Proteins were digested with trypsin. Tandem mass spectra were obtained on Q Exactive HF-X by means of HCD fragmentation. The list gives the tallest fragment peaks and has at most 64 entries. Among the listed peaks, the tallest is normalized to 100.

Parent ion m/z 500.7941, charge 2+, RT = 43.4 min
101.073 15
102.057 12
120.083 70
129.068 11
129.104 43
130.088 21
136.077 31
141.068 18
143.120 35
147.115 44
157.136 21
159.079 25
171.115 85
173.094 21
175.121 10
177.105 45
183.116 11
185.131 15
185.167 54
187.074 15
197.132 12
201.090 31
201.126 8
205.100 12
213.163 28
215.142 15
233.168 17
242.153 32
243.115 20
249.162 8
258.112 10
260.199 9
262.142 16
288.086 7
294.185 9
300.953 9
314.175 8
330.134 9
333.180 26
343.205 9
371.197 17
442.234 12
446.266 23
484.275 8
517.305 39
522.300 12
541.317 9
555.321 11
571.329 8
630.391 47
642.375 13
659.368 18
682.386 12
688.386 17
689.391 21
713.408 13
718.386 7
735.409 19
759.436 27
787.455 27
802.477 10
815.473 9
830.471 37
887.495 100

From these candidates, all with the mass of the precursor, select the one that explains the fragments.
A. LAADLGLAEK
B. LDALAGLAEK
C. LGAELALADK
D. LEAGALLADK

LGAELALADK, listed as C. The b and y ion matches total 7 for A, 4 for B, 13 for C and 10 for D.

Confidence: high, 99%
Annotated peaks: 887.495 y9, 171.115 b2, 630.391 y6, 147.115 y1, 129.104 y1-H2O, 517.305 y5, 830.471 y8, 143.120 a2, 242.153 b3, 201.090 int. AE, 759.436 y7, 333.180 y3, 159.079 int. AD-CO, 446.266 y4, 173.094 int. AE-CO, 130.088 y1-NH3, 157.136 int. LA-CO, 371.197 b4, 262.142 y2, 185.131 int. LA, 187.074 int. AD, 101.073 int. GA-CO, 102.057 immonium E, 555.321 b6, 129.068 int. GA, 258.112 int. GAE, 343.205 a4, 314.175 int. AEL